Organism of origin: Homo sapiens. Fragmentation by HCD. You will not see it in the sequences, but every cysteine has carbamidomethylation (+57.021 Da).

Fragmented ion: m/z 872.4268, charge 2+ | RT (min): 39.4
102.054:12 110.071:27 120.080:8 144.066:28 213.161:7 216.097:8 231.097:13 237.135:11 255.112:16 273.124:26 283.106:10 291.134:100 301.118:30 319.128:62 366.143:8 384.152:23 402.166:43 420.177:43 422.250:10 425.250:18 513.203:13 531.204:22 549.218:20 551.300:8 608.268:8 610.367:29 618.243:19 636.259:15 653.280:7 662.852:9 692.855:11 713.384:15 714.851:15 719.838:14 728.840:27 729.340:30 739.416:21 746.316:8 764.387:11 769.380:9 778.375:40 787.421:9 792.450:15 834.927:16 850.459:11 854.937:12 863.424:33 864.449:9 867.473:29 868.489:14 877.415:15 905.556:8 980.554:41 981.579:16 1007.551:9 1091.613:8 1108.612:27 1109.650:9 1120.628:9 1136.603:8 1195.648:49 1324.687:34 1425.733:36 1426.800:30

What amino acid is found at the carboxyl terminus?
It is glycine (G).

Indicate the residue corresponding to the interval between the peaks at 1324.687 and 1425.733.
The residue matching the gap of 101.046 is threonine (T), residue mass 101.048.

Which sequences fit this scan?
[+42.0106]-EFTESQLQEGKHVIG
Reliability: secure

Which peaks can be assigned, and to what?
291.134: a(2)
319.128: b(2)
1195.648: y(11)
402.166: b(3)-H2O
420.177: b(3)
980.554: y(9)
778.375: b(13)++
1425.733: y(13)
1324.687: y(12)
863.424: parent-H2O++
301.118: b(2)-H2O
729.340: b(12)++ isotope
867.473: y(8)
610.367: y(6)
144.066: a(1)
1108.612: y(10)
110.071: Imm-H
728.840: b(12)++
531.204: b(4)-H2O
739.416: y(7)
549.218: b(4)
618.243: b(5)-H2O
425.250: y(4)
834.927: b(14)++
636.259: b(5)
719.838: b(12)-H2O++
231.097: internal-TE
102.054: Imm-E
237.135: internal-HV
422.250: internal-GKHV
662.852: y(12)++
769.380: b(13)-H2O++
120.080: Imm-F
216.097: internal-SQ
213.161: internal-VI

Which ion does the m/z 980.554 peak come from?
Peak at m/z 980.554, assigned y(9): the last 9 residues (LQEGKHVIG), charge 1+.

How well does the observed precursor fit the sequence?
The m/z calculates to 872.4310, so the error is -4.9 ppm.

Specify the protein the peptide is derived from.
Transgelin (TAGLN, Q01995), residues 162 to 176.